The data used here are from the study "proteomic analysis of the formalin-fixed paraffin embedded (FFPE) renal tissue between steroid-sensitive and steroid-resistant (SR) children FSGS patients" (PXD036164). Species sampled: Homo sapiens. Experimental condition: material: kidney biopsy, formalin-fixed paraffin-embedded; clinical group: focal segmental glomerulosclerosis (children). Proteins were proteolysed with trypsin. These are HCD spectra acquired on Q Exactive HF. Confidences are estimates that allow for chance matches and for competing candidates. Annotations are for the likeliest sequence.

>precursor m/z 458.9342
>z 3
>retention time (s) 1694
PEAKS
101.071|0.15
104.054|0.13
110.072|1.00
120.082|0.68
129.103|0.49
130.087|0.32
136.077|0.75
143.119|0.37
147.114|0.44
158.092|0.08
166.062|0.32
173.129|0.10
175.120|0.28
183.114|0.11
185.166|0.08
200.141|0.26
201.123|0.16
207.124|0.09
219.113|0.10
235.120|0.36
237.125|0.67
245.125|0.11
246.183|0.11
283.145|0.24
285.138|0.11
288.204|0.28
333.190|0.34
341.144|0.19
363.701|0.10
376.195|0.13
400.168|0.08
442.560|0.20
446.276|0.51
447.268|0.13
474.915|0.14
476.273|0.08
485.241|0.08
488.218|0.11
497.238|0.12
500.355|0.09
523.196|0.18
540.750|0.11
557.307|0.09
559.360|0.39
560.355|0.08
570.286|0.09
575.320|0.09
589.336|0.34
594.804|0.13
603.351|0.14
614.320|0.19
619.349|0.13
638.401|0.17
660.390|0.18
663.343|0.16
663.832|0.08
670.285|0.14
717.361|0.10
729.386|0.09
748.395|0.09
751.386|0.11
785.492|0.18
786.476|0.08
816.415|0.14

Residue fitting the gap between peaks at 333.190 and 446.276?
Gap: 113.086 | Match: leucine or isoleucine (L/I) | Residue mass: 113.084

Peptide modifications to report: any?
No modifications to list.

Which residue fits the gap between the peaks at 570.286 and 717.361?
A gap of 147.075 fits phenylalanine (F), residue mass 147.068.

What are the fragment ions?
y1 at 175.120; y3 at 333.190; y4 at 446.276; y5 at 559.360; b5 at 570.286; b6 at 717.361; y1-NH3 at 158.092; y2-NH3 at 245.125; int(PQDF) at 488.218; Imm-Q at 101.071; Imm-F at 120.082

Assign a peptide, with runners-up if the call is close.
TKPQDFVILASR [confident]

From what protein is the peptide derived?
Acyl-coenzyme A thioesterase 11 (ACOT11, Q8WXI4), residues 483 to 494.

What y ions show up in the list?
y1, y3, y4 and y5.

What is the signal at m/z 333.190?
That peak, m/z 333.190, is y3: the last 3 residues (ASR), charge 1+.